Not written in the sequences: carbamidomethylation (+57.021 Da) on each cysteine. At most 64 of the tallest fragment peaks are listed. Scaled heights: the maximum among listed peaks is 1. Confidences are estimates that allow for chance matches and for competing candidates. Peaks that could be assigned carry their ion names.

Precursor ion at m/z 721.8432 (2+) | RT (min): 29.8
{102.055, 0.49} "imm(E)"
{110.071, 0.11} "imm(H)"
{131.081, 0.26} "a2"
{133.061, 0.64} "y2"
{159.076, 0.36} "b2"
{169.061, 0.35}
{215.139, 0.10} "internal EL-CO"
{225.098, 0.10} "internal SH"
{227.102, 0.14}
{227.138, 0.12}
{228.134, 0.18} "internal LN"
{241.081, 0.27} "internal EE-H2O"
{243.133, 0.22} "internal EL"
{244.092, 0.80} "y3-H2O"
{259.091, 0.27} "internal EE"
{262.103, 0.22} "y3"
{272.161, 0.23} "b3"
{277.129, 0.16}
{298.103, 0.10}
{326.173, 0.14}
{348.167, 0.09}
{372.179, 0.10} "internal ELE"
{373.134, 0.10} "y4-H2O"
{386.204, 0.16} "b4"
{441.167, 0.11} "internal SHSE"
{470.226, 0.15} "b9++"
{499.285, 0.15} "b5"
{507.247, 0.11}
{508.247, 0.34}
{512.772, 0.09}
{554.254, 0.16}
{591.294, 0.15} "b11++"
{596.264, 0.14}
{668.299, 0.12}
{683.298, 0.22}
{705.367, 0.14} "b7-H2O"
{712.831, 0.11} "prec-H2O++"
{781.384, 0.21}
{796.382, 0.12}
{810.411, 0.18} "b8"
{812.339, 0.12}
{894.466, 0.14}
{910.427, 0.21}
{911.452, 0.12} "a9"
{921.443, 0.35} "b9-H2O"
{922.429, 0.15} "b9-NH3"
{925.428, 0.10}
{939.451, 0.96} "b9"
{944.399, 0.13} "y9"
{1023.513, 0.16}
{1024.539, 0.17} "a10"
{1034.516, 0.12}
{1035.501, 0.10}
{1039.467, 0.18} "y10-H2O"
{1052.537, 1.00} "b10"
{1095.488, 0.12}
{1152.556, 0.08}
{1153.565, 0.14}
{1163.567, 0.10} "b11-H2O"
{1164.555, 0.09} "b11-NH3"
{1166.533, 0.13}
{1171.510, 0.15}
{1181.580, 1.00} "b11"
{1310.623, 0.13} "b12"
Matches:
- SALNLSHSELEEGG [secure, 99%]
Modified residues: none
Chemical formula: C59H95N17O25
Monoisotopic mass: 1441.6685 Da
Share of listed intensity explained: 70%
Backbone bonds with an ion: 9 of 13
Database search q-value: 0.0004
Order taken from the database: S1-A2, S6-S8

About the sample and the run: Sample conditions: run type: standard; material: synthetic tryptic peptide pool. The spectra come from Orbitrap Fusion ETD, and fragmentation was by HCD. Sample: chemically synthesised peptides.